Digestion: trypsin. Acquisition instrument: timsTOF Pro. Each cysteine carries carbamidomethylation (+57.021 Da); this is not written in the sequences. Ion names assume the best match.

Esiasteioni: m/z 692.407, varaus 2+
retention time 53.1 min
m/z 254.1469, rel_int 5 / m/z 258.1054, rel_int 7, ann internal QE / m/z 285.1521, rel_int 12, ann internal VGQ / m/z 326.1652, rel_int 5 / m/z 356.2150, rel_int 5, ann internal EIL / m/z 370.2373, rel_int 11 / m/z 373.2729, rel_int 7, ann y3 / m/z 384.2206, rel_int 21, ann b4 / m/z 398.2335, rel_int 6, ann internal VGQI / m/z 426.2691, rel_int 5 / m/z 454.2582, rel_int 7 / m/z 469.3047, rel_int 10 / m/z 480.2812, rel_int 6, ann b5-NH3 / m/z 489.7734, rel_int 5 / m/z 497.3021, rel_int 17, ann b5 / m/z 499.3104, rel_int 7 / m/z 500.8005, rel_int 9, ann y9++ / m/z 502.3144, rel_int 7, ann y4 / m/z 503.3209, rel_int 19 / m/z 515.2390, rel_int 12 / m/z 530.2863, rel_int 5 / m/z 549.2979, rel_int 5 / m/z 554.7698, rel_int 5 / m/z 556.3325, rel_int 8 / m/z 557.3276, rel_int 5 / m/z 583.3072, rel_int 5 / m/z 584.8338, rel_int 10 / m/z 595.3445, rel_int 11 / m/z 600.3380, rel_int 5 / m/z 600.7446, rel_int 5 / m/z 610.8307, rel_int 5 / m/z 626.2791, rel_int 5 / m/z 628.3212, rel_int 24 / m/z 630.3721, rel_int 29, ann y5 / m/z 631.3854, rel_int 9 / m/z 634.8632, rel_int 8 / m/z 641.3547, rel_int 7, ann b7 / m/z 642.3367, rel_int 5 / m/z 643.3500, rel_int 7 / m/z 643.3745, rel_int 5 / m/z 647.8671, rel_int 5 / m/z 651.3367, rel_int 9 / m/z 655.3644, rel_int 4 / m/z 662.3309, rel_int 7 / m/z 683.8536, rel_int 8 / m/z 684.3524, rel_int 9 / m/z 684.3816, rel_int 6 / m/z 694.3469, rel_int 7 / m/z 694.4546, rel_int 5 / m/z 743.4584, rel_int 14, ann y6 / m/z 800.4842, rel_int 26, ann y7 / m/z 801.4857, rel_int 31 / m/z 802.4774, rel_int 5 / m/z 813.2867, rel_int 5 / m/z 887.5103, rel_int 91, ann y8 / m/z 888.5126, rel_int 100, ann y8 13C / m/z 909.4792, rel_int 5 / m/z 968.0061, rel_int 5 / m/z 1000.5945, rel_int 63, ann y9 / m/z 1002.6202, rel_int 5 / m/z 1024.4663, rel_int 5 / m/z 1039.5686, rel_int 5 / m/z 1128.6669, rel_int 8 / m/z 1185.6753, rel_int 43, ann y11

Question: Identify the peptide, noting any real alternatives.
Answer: VVGQISGLQEILK
Match confidence: 0.99

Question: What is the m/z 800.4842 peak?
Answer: That's y7 at m/z 800.4842, in other words the last 7 residues (GLQEILK), charge 1+.

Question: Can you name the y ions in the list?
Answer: y3, y4, y5, y6, y7, y8, y9 and y11.

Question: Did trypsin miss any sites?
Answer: None were missed.